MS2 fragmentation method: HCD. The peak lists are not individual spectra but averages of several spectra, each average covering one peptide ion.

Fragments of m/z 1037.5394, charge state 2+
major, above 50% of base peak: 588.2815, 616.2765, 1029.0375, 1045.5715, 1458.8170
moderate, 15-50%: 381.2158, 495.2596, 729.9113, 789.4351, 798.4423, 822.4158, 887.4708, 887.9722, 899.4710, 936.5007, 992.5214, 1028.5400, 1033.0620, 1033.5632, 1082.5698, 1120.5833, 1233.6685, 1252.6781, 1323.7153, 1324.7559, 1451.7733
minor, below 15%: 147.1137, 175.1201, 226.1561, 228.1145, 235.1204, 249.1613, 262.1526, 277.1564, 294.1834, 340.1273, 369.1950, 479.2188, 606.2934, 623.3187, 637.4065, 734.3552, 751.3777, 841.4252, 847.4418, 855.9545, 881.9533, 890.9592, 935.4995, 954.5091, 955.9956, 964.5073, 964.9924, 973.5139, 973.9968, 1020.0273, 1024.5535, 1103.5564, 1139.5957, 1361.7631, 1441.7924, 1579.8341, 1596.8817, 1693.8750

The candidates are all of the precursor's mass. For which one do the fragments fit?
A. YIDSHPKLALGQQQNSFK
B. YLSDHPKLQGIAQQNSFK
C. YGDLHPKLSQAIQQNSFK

B, YLSDHPKLQGIAQQNSFK.

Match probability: 99%
Identified fragments:
147.1137	y1
226.1561	internal PK
235.1204	internal HP
249.1613	a2
277.1564	b2
294.1834	y2
340.1273	internal SDH
381.2158	y3
479.2188	b4
495.2596	y4
588.2815	a5
606.2934	y5-NH3
616.2765	b5
623.3187	y5
637.4065	internal PKLQGI
729.9113	y13++
734.3552	y6-NH3
751.3777	y6
789.4351	y14-H2O++
798.4423	y14++
822.4158	y7
841.4252	b7
847.4418	b15++
855.9545	y15++
881.9533	b16-H2O++
890.9592	b16++
899.4710	y16++
935.4995	y8
936.5007	b8-H2O
954.5091	b8
992.5214	y9
1028.5400	prec-H2O++
1029.0375	prec-NH3++
1082.5698	b9
1103.5564	y10-NH3
1120.5833	y10
1139.5957	b10
1233.6685	y11
1252.6781	b11
1323.7153	b12
1361.7631	y12
1441.7924	y13-NH3
1451.7733	b13
1458.8170	y13
1579.8341	b14
1693.8750	b15